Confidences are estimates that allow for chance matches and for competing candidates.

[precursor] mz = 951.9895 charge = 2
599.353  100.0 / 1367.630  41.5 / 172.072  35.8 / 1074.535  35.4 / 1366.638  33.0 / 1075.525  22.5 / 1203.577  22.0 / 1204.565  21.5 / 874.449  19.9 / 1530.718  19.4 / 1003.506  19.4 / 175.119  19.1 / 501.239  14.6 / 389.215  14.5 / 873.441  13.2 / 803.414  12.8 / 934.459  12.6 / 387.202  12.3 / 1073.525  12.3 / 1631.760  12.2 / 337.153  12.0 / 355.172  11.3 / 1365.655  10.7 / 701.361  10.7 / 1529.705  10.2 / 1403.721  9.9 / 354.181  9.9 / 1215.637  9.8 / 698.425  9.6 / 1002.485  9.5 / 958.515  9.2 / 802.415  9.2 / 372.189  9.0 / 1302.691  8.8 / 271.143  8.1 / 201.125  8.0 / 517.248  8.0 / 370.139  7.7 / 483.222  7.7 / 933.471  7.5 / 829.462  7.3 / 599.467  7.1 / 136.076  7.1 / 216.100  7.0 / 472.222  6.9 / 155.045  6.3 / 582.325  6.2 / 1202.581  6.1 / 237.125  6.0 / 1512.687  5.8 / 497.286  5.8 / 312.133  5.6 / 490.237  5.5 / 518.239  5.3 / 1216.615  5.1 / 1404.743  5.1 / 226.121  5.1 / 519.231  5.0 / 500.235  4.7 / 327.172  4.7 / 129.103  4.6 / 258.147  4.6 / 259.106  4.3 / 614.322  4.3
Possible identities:
* GNSAGLTSGTVEMVPINQK 99%
Elemental formula: C79H135N23O29S | Intensity explained: 33% | Measured neutral mass: 1901.964 Da | Stretches of unproven order: G1-N2, A4-L6, G9-V11, P15-I16, N17-K19
Peaks accounted for: 129.103 is y1-H2O, 155.045 is b2-NH3, 172.072 is b2, 216.100 is int(SAG), 258.147 is y2-NH3, 259.106 is b3, 312.133 is b4-H2O, 370.139 is b5-NH3, 372.189 is y3-NH3, 389.215 is y3, 483.222 is b6-NH3, 582.325 is y5-NH3, 599.353 is y5, 698.425 is y6, 829.462 is y7, 958.515 is y8, 1215.637 is y11, 1302.691 is y12, 1403.721 is y13

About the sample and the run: The analysed material came from Saccharomyces cerevisiae. Recorded for this sample: material: mitochondria; genotype: wild type; method: Orbitrap Exploris 480, DDA positive mode. The protease used was trypsin. Fragmentation was done with HCD.